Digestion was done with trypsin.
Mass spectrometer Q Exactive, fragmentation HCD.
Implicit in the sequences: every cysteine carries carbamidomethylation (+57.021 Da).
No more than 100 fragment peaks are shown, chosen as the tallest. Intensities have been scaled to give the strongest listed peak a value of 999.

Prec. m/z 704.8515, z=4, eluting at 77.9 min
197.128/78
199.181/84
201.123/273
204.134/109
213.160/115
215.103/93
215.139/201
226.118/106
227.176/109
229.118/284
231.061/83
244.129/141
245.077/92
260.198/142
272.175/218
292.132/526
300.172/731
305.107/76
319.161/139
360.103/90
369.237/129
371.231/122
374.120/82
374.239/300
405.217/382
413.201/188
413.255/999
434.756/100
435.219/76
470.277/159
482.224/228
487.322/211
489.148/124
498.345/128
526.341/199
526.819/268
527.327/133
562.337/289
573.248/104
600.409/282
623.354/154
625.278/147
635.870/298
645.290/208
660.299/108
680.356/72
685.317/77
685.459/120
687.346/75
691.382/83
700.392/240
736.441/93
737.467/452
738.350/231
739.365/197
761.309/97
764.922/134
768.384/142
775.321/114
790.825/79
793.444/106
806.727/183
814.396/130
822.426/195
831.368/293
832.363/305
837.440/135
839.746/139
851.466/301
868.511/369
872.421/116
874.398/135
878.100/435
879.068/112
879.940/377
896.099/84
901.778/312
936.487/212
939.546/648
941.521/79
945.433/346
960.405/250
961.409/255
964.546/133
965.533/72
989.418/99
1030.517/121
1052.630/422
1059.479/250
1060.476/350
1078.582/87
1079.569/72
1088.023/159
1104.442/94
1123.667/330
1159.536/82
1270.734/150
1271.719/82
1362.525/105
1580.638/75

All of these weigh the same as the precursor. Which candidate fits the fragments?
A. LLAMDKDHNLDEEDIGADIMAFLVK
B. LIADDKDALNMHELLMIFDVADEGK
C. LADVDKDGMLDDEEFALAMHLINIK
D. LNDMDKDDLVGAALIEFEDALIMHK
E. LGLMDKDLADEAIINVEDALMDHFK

Option C. Matching the b and y ions to the spectrum gives 2 for A, 3 for B, 31 for C, 4 for D and 1 for E.

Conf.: secure
Assignments: y8 (939.546), y6 (737.467), y23³⁺ (878.100), y9 (1052.630), y15²⁺ (879.940), y7 (868.511), b9 (945.433), y10 (1123.667), y24³⁺ (901.778), y3 (374.239), y11²⁺ (635.870), y10²⁺ (562.337), int. LD (229.118), y5 (600.409), int. LD-CO (201.123), y9²⁺ (526.819), y12²⁺ (700.392), y16²⁺ (936.487), y4 (487.322), b7-H2O (739.365), y14²⁺ (822.426), y21³⁺ (806.727), y19²⁺ (1088.023), y8²⁺ (470.277), y11 (1270.734), y20³⁺ (768.384), y2 (260.198), int. DK (244.129), y22³⁺ (839.746), y13²⁺ (764.922), b8 (814.396), y6²⁺ (369.237), int. DDEE (489.148), y18²⁺ (1030.517), int. LI (227.176), y7²⁺ (434.756), int. DV (215.103), int. DE (245.077), int. DDE (360.103), int. LI-CO (199.181), y12-H2O²⁺ (691.382), int. DD (231.061), int. DEE (374.120), y18³⁺ (687.346)